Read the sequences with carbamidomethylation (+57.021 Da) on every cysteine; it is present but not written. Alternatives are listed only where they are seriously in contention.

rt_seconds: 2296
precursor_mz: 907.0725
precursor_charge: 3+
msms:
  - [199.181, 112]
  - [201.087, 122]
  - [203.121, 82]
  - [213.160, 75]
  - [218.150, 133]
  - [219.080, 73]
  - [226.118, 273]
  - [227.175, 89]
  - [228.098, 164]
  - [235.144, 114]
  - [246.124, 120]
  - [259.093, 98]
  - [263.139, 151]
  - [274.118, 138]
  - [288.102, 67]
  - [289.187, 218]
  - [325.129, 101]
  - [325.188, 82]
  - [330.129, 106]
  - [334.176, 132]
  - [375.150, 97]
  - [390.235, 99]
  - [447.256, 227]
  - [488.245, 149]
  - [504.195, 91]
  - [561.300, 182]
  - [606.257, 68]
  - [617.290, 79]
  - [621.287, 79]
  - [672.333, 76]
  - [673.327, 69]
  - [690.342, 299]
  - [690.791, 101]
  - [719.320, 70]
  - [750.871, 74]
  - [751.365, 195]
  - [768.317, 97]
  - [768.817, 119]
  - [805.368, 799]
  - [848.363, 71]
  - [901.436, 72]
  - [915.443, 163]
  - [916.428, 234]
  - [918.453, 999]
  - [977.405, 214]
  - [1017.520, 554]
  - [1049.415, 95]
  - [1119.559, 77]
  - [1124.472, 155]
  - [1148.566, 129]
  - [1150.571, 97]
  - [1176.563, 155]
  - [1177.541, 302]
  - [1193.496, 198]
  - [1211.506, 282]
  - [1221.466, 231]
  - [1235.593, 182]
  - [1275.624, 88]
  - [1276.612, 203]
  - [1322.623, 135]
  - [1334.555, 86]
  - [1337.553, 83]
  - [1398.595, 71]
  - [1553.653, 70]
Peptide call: SSAEESKEEFSWSSMVLDENGTAAK - firm
Chemical formula: C114H175N29O46S
Theoretical neutral mass: 2718.1967 Da
Error: -0.4 ppm
Species: Aliivibrio salmonicida
Peak labels: 201.087 int. AE | 213.160 int. VL | 218.150 y2 | 219.080 int. SM | 228.098 b3-H2O | 246.124 int. SW-CO | 259.093 int. EE | 274.118 int. SW | 289.187 y3 | 330.129 int. AEE | 375.150 b4 | 390.235 y4 | 447.256 y5 | 504.195 b5 | 561.300 y6 | 606.257 b11^2 | 672.333 y7-H2O | 690.342 y7 | 719.320 b7 | 805.368 y8 | 848.363 b8 | 918.453 y9 | 977.405 b9 | 1017.520 y10 | 1124.472 b10 | 1148.566 y11 | 1193.496 b11-H2O | 1211.506 b11 | 1235.593 y12 | 1322.623 y13 | 1553.653 b14-H2O
Probably co-isolated: VYAFLGDGEMDEPESR (2+), giving 263.139 b2 | 334.176 b3 | 488.245 y4 | 617.290 y5 | 1049.415 y9 | 1221.466 y11 | 1334.555 y12

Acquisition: The specimen is from Aliivibrio salmonicida LFI1238. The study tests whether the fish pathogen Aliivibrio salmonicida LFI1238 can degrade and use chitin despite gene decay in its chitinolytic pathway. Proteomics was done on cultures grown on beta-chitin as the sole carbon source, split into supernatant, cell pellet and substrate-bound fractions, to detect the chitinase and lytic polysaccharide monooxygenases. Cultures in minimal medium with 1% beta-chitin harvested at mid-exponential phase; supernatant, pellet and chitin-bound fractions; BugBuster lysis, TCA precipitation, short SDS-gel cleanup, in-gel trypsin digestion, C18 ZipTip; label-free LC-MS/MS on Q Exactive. Sample details: strain: LFI1238; medium: minimal medium with 1% beta-chitin as sole carbon source; time: mid-exponential phase. Digestion was done with trypsin. Fragmentation: HCD; instrument: Q Exactive.